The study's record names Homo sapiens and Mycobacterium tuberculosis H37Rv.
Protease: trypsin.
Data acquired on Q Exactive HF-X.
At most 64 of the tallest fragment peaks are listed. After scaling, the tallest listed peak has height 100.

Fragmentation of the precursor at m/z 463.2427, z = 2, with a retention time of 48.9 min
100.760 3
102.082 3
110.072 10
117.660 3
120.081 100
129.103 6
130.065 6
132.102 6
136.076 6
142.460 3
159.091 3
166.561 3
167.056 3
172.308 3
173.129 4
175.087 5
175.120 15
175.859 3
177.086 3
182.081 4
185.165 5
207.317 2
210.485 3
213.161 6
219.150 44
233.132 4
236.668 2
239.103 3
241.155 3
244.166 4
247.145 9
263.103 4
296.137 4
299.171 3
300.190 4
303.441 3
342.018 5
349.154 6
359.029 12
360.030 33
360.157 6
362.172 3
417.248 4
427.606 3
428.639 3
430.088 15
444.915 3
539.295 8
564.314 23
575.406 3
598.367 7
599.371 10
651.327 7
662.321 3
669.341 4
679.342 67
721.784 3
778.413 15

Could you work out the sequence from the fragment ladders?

Neutral precursor mass: 924.471 Da, from m/z 463.2427 at charge 2+.

y ladder, starting at 19.018 for water plus a proton, read from the C-terminus:
y1 175.120: +156.102 = R
y3 417.248: +242.128 = a gap (could be E + L/I, or K + N, in either order)
y4 564.314: +147.066 = F
y5 679.342: +115.028 = D
y6 778.413: +99.071 = V
Difference between MH+ and the last y ion: 147.07 = F

Starting from a proton (1.007), the b series reads from the N-terminus:
b2 247.145: +246.138 = a gap (could be F + V, in either order)
b3 362.172: +115.027 = D

Reading, N- to C-terminus: FVDF(242.128 Da)R (unresolved stretches are given as masses).

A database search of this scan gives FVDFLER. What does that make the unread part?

The gap of 242.128 is LE, calculated 242.127.
The peptide's calculated mass is 924.471 Da.

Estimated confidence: confident
Ion assignments: y(1) = 175.120, y(3) = 417.248, y(4) = 564.314, y(5) = 679.342, y(6) = 778.413, b(2) = 247.145, b(3) = 362.172, y(5)-NH3 = 662.321, a(2) = 219.150, int(DF) = 263.103, imm. F = 120.081